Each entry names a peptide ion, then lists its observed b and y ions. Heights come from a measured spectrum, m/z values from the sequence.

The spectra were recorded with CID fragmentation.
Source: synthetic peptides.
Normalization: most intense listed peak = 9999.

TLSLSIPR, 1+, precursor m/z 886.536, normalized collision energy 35
272.17[9999] [y2]
302.17[3103] [b3]
385.26[6894] [y3]
415.26[1723] [b4]
472.29[6894] [y4]
502.29[5517] [b5]
585.37[6552] [y5]
615.37[1723] [b6]
672.40[9311] [y6]
712.42[1379] [b7]
785.49[4138] [y7]

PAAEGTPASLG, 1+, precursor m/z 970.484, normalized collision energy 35
369.18[612] [b4]
426.20[408] [b5]
444.25[3366] [y5]
527.25[2654] [b6]
545.29[408] [y6]
602.31[816] [y7]
624.30[612] [b7]
695.34[1837] [b8]
731.36[816] [y8]
782.37[1734] [b9]
802.39[1122] [y9]
873.43[204] [y10]
895.45[9999] [b10]

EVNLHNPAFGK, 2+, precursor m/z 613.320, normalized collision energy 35
204.13[1300] [y2]
229.12[300] [b2]
297.16[100] [b5 2+]
343.16[1700] [b3]
351.20[2600] [y3]
385.70[1600] [y7 2+]
422.24[300] [y4]
438.22[500] [b8 2+]
442.24[800] [y8 2+]
456.25[700] [b4]
499.26[7402] [y9 2+]
519.29[6401] [y5]
540.27[200] [b10 2+]
548.80[2099] [y10 2+]
593.30[2099] [b5]
633.34[6601] [y6]
707.35[3300] [b6]
770.39[9999] [y7]
804.40[100] [b7]
875.44[1899] [b8]
883.48[1999] [y8]
997.52[1999] [y9]
1022.51[3000] [b9]
1079.53[1100] [b10]

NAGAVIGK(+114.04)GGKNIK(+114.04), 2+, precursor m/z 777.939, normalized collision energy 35
243.11[700] [b3]
261.16[3000] [y1]
314.15[1500] [b4]
374.24[1500] [y2]
413.21[2199] [b5]
441.74[100] [b9 2+]
470.25[300] [b10 2+]
486.78[200] [y7 2+]
488.28[1600] [y3]
515.29[100] [y8 2+]
526.30[1500] [b6]
534.30[200] [b11 2+]
571.84[800] [y9 2+]
583.32[300] [b7]
591.32[200] [b12 2+]
616.38[800] [y4]
621.37[800] [y10 2+]
647.86[900] [b13 2+]
656.89[1000] [y11 2+]
673.40[1300] [y5]
685.40[1999] [y12 2+]
720.92[9999] [y13 2+]
730.42[5698] [y6]
825.46[2600] [b8]
882.48[1500] [b9]
939.50[500] [b10]
972.56[1800] [y7]
1029.58[8197] [y8]
1067.60[2199] [b11]
1142.66[4499] [y9]
1181.64[1000] [b12]
1241.73[1300] [y10]
1294.72[6201] [b13]
1312.77[200] [y11]

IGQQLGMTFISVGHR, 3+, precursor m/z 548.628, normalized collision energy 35
171.11[200] [b2]
175.12[200] [y1]
278.15[200] [y5 2+]
299.17[500] [b3]
312.18[200] [y2]
334.70[300] [y6 2+]
369.20[1600] [y3]
408.23[200] [y7 2+]
427.23[700] [b4]
458.75[900] [y8 2+]
468.27[900] [y4]
524.27[700] [y9 2+]
540.31[1000] [b5]
552.78[500] [y10 2+]
555.30[2300] [y5]
597.34[100] [b6]
609.33[2600] [y11 2+]
668.38[1200] [y6]
673.36[4499] [y12 2+]
728.38[1600] [b7]
735.38[200] [b14 2+]
737.39[2500] [y13 2+]
765.90[9999] [y14 2+]
815.45[500] [y7]
829.42[200] [b8]
916.50[200] [y8]
976.49[500] [b9]

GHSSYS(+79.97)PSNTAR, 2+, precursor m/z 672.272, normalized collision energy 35
195.09[1200] [b2]
246.16[300] [y2]
282.12[900] [b3]
347.20[800] [y3]
369.15[200] [b4]
461.25[600] [y4]
532.22[1200] [b5]
548.28[600] [y5]
549.70[100] [b10 2+]
575.23[100] [y10 2+]
643.76[700] [y11 2+]
645.33[9999] [y6]
699.21[400] [b6]
812.33[1400] [y7]
975.39[700] [y8]
997.34[200] [b9]
1062.43[2400] [y9]
1149.46[3899] [y10]
1169.43[400] [b11]

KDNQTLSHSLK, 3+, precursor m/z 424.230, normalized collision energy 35
130.60[435] [y2 2+]
147.11[435] [y1]
242.65[652] [y4 2+]
244.13[217] [b2]
286.16[1087] [y5 2+]
294.14[1087] [b5 2+]
342.71[870] [y6 2+]
347.23[1087] [y3]
358.17[217] [b3]
393.23[652] [y7 2+]
394.20[652] [b7 2+]
462.73[435] [b8 2+]
484.29[1522] [y4]
486.23[652] [b4]
506.25[1305] [b9 2+]
514.28[1305] [y9 2+]
562.79[2610] [b10 2+]
571.32[9999] [y5]
587.28[1957] [b5]
684.40[1739] [y6]
700.36[435] [b6]
785.45[435] [y7]

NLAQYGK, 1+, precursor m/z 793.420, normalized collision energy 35
228.13[900] [b2]
299.17[2099] [b3]
367.20[8998] [y3]
427.23[2900] [b4]
495.26[4899] [y4]
566.29[9999] [y5]
590.29[9301] [b5]
647.31[3501] [b6]
679.38[2900] [y6]

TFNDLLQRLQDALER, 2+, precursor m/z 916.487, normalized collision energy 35
417.25[100] [y3]
478.19[100] [b4]
488.28[8100] [y4]
603.31[500] [y5]
621.35[200] [y10 2+]
677.89[7299] [y11 2+]
731.37[400] [y6]
735.41[400] [y12 2+]
792.43[200] [y13 2+]
844.45[1000] [y7]
988.52[500] [b8]
1101.61[300] [b9]
1229.66[500] [b10]
1344.69[9999] [b11]
1415.73[300] [b12]
1528.81[300] [b13]
1657.85[1100] [b14]

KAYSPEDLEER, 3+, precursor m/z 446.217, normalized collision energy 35
175.12[1000] [y1]
200.14[200] [b2]
217.11[300] [y3 2+]
225.62[200] [b4 2+]
274.15[2500] [b5 2+]
304.16[3798] [y2]
331.16[3200] [y5 2+]
338.67[3999] [b6 2+]
363.20[1300] [b3]
396.18[3100] [b7 2+]
433.20[9999] [y3]
450.23[900] [b4]
452.72[2099] [b8 2+]
487.72[600] [y8 2+]
517.25[2400] [b9 2+]
546.29[2400] [y4]
547.29[1500] [b5]
569.26[200] [y9 2+]
581.77[400] [b10 2+]
604.78[500] [y10 2+]
661.32[5097] [y5]
676.33[2700] [b6]
790.36[300] [y6]
791.36[3300] [b7]
904.44[300] [b8]

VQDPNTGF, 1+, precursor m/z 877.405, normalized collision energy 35
324.16[100] [y3]
343.16[300] [b3]
438.20[300] [y4]
535.25[9999] [y5]
554.26[700] [b5]
650.28[9398] [y6]
655.30[5200] [b6]
712.33[5400] [b7]
778.34[400] [y7]

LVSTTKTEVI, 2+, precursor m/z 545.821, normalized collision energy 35
213.16[3403] [b2]
231.17[745] [y2]
295.18[106] [y5 2+]
300.19[851] [b3]
315.69[425] [b6 2+]
345.71[319] [y6 2+]
360.21[532] [y3]
401.24[319] [b4]
430.74[2127] [b8 2+]
439.75[638] [y8 2+]
461.26[1170] [y4]
480.27[4467] [b9 2+]
489.28[532] [y9 2+]
502.29[2873] [b5]
589.36[958] [y5]
630.38[213] [b6]
690.40[851] [y6]
731.43[319] [b7]
791.45[319] [y7]
860.47[2446] [b8]
878.48[9999] [y8]
959.54[4575] [b9]

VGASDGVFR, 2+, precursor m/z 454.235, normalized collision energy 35
157.10[3374] [b2]
175.12[723] [y1]
228.13[2651] [b3]
297.16[1326] [y5 2+]
315.17[1326] [b4]
322.19[3977] [y2]
340.67[361] [y6 2+]
376.19[2771] [y7 2+]
404.70[602] [y8 2+]
421.26[1084] [y3]
430.19[4216] [b5]
478.28[7109] [y4]
487.21[361] [b6]
586.28[1084] [b7]
593.30[6747] [y5]
680.34[9999] [y6]
733.35[843] [b8]
751.37[8554] [y7]
808.39[9037] [y8]

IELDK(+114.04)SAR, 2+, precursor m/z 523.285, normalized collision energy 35
175.12[300] [y1]
243.13[4299] [b2]
246.16[400] [y2]
288.17[200] [y4 2+]
333.19[1600] [y3]
345.68[400] [y5 2+]
356.22[500] [b3]
400.71[200] [b6 2+]
402.22[5200] [y6 2+]
466.74[1999] [y7 2+]
471.24[1200] [b4]
575.33[2199] [y4]
690.35[3601] [y5]
713.38[700] [b5]
800.41[300] [b6]
803.44[9999] [y6]
871.45[400] [b7]
932.48[800] [y7]